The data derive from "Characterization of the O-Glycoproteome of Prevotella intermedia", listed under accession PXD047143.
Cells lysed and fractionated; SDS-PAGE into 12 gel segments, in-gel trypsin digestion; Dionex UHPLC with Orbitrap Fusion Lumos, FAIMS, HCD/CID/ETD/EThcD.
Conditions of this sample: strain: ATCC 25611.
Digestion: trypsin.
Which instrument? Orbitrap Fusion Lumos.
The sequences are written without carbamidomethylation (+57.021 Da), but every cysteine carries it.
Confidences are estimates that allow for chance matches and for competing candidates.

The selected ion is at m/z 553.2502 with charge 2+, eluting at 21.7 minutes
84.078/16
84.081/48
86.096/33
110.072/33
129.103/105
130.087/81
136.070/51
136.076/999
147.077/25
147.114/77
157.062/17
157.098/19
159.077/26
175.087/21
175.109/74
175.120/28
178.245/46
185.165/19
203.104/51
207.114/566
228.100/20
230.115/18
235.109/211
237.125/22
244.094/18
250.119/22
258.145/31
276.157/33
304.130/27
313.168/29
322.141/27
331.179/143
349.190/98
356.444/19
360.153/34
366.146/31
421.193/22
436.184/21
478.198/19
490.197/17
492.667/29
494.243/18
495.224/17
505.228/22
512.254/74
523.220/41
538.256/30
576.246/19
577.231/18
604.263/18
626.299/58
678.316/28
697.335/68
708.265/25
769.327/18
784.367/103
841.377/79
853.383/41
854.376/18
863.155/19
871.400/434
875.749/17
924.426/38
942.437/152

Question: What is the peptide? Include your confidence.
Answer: YASSANYW[+15.9949]K - 0.90

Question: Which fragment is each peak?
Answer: immonium K-NH3 84.081, y1-H2O 129.103, y1-NH3 130.087, immonium Y 136.076, y1 147.114, int AS 159.077, a2 207.114, b2 235.109, b3-H2O 304.130, b3 322.141, y2-H2O 331.179, y2 349.190, int SSAN 360.153, int YW[+15.9949] 366.146, int SANY 436.184, y3-H2O 494.243, y3-NH3 495.224, y3 512.254, b6-H2O 576.246, b6-NH3 577.231, y4 626.299, y5 697.335, y6 784.367, y7-H2O 853.383, y7-NH3 854.376, y7 871.400, y8-H2O 924.426, y8 942.437

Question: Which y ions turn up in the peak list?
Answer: y1, y2, y3, y4, y5, y6, y7 and y8.